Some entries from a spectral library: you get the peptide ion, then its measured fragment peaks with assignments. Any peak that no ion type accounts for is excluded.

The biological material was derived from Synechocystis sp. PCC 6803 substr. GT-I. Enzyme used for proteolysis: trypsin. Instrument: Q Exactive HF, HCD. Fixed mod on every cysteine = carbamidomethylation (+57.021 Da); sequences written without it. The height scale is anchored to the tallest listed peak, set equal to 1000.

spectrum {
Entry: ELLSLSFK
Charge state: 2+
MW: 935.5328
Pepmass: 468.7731
#M/Z	Relative	Annotation
84.05	24	imm. E-H2O
86.10	1000	imm. L/I
102.06	18	a1
120.08	74	imm. F
129.10	15	y1-H2O
130.09	18	y1-NH3
147.11	57	y1
183.11	56	int. LS-H2O
201.12	83	int. LS
215.14	105	a2
225.12	21	b2-H2O
243.14	14	b2
294.18	13	y2
381.21	76	y3
581.33	107	y5
694.42	75	y6
}
Est. probability: 99%

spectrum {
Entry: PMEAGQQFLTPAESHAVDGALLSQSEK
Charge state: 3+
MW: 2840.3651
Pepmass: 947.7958
#M/Z	Relative	Annotation
201.11	738	a2
229.10	620	b2
233.16	82	int. FL-CO
257.12	84	int. QQ
261.16	110	int. FL
298.14	122	int. PAE
332.13	95	int. MEA
358.14	762	b3
363.19	255	y3
429.18	418	b4
491.25	109	y4
578.28	421	y5
593.27	108	int. PAESHA
614.26	296	b6
677.85	209	y13++
691.36	181	y6
721.37	158	y14++
742.32	269	b7
804.45	153	y7
812.88	160	b15++
848.39	148	b16++
860.93	110	y17-H2O++
861.42	84	y17-NH3++
869.93	1000	y17++
889.39	181	b8
897.92	106	b17++
915.44	389	y26+++
920.46	605	y18++
932.51	587	y9
941.79	121	precursor-H2O+++
942.12	381	precursor-NH3+++
955.44	129	b18++
977.00	277	y19++
1002.47	218	b9
1047.53	525	y10
1050.53	440	y20++
1085.51	130	b10-H2O
1086.51	139	b10-H2O isotope
1103.52	309	b10
1106.05	278	y21-NH3++
1114.56	189	y21++
1146.60	681	y11
1170.08	110	y22-NH3++
1198.09	85	y23-H2O++
1207.10	362	y23++
1217.64	606	y12
1242.62	309	y24++
1298.63	188	y25-NH3++
1307.14	235	y25++
1354.69	162	y13
1372.67	91	y26++
1441.73	169	y14
1487.69	97	b14
1738.86	673	y17
1839.90	137	y18
}
Est. probability: 99%

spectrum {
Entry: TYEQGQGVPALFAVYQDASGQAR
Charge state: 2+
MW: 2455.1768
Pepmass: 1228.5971
#M/Z	Relative	Annotation
175.12	16	y1
186.09	19	int. QG
237.12	34	a2
240.10	27	int. EQ-H2O
258.11	21	int. EQ
265.12	29	b2
293.11	17	int. YE
314.15	26	int. QGQ
394.16	28	b3
421.17	16	int. YEQ
431.24	28	y4
500.29	14	int. PALFA
518.27	27	y5
522.22	27	b4
561.23	14	b5-H2O
579.24	23	b5
589.31	80	y6
599.36	18	int. PALFAV
689.29	15	b6-H2O
704.33	43	y7
707.30	27	b6
746.31	41	b7-H2O
747.30	28	b7-NH3
764.32	52	b7
797.41	12	y15++
832.39	46	y8
835.39	29	a8
845.38	84	b8-H2O
863.39	80	b8
995.45	151	y9
1094.52	65	y10
1165.56	106	y11
1312.63	126	y12
1425.71	60	y13
1496.74	21	y14
1575.79	13	y15-H2O
1576.78	28	y15-NH3
1593.80	1000	y15
1692.87	37	y16
1749.89	110	y17
1877.95	15	y18
1934.98	35	y19
}
Est. probability: 99%

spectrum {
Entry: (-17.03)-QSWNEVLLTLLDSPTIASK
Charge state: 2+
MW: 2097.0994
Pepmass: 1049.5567
#M/Z	Relative	Annotation
234.15	103	y2
244.09	212	int. NE
305.18	333	y3
367.14	55	b3-H2O
499.19	237	b4
611.21	81	b5-NH3
616.37	354	y6
628.24	1000	b5
703.40	414	y7
727.30	649	b6
818.42	409	y8
823.36	74	b7-NH3
840.39	251	b7
931.51	487	y9
1044.60	293	y10
1054.51	65	b9
1145.64	491	y11
1258.72	396	y12
1371.81	380	y13
1470.86	72	y14
}
Est. probability: 99%

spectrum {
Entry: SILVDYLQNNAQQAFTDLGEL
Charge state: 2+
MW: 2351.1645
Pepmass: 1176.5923
#M/Z	Relative	Annotation
173.13	244	a2
187.07	410	int. GE
201.12	745	b2
229.12	169	int. DL
243.13	383	y2-H2O
286.14	170	int. DLG
300.16	374	y3-H2O
314.21	1000	b3
318.17	176	y3
328.19	259	int. LVD
330.17	173	int. TDL
346.14	183	int. FTD-H2O
364.15	225	int. FTD
387.19	174	int. TDLG
413.28	334	b4
415.18	248	int. DLGE
428.19	129	int. QNNA
431.25	192	y4
435.19	161	int. AFTD
510.29	300	b5-H2O
528.30	248	b5
647.32	204	y6
673.36	397	b6-H2O
691.36	386	b6
786.44	200	b7-H2O
794.40	152	y7
804.45	218	b7
932.51	182	b8
1214.60	181	b11-NH3
1231.64	336	b11
1359.69	160	b12
1487.75	143	b13
1558.78	163	b14
}
Est. probability: 99%

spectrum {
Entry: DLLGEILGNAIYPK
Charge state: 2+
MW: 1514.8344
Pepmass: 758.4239
#M/Z	Relative	Annotation
129.10	73	y1-H2O
130.09	34	y1-NH3
147.11	130	y1
171.11	81	int. LG
187.07	52	int. GE
199.18	53	int. LL-CO
201.12	742	a2
226.15	83	y2-H2O
227.18	57	int. LL
229.12	1000	b2
243.11	49	int. GNA
244.17	787	y2
300.16	343	int. LGE
342.20	231	b3
356.19	141	int. LGNA
399.22	156	b4
407.23	623	y3
413.24	138	int. LLGE
500.27	118	a5
510.26	97	b5-H2O
520.31	82	y4
528.27	338	b5
591.35	58	y5
613.36	54	a6
641.35	128	b6
705.39	95	y6
762.41	713	y7
875.50	664	y8
988.58	365	y9
996.54	71	b10
1117.63	121	y10
1156.64	32	y11-H2O
1174.65	604	y11
1287.73	64	y12
}
Est. probability: 99%